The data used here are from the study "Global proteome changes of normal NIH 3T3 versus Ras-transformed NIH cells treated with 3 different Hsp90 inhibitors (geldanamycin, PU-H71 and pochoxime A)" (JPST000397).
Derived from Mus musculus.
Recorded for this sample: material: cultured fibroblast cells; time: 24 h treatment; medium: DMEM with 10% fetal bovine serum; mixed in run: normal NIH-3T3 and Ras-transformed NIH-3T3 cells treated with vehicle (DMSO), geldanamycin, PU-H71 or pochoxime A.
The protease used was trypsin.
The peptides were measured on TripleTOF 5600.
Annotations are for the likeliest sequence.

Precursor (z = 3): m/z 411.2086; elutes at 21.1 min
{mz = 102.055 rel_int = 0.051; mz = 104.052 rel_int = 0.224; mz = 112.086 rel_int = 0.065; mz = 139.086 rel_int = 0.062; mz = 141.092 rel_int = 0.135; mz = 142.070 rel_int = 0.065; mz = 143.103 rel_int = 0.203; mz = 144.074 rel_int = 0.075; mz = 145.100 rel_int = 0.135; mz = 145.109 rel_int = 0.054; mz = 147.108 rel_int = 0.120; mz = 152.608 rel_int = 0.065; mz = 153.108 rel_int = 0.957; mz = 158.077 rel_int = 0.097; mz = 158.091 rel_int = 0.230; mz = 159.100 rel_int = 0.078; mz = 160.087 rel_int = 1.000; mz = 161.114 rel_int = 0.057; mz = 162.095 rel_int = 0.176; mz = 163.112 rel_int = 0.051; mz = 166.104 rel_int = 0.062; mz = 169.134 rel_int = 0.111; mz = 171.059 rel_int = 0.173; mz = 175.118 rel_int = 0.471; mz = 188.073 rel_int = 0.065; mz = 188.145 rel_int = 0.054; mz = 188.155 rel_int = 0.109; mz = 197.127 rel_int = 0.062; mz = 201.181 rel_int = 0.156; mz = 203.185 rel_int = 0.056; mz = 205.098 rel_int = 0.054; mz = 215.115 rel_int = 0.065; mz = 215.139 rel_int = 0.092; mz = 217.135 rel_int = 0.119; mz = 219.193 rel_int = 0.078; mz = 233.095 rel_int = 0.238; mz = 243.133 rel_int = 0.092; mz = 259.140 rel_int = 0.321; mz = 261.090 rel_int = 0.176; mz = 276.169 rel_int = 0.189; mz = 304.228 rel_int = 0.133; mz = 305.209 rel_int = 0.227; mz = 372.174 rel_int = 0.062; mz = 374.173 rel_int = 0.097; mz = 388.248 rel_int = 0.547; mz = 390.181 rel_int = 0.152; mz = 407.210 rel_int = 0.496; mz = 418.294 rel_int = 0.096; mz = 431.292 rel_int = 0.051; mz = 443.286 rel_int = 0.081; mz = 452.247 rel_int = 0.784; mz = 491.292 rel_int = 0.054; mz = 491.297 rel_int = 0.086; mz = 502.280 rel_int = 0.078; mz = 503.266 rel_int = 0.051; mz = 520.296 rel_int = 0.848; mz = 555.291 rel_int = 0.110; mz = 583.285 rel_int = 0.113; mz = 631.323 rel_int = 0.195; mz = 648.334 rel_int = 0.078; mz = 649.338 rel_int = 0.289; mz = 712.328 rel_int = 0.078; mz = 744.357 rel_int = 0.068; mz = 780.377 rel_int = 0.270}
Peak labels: 175.118 y1 +R, 276.169 y2 +T, 407.210 y3 +M, 520.296 y4 +I, 649.338 y5 +E, 780.377 y6 +M, 452.247 b1 +[iTRAQ8plex]-M[Oxidation], 583.285 b2 +M, 712.328 b3 +E, 158.091 y1-NH3, 259.140 y2-NH3, 390.181 y3-NH3, 502.280 y4-H2O, 503.266 y4-NH3, 631.323 y5-H2O, 648.334 b3-CH4SO, 555.291 a2, 215.139 internal EI-CO, 233.095 internal MT, 243.133 internal EI, 261.090 internal ME, 374.173 internal MEI, 102.055 imm. E, 104.052 imm. M, 112.086 imm. R-NH3
Assignment: [iTRAQ8plex]-M[Oxidation]MEIMTR (0.99)
Calculated monoisotopic mass: 1230.6077 Da; Mass error: -3.1 ppm; Intensity explained: 50%; Backbone bonds with an ion: 6 of 6; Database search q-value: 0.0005; Observed mass: 1230.604 Da; Order not fixed by the main ion series: none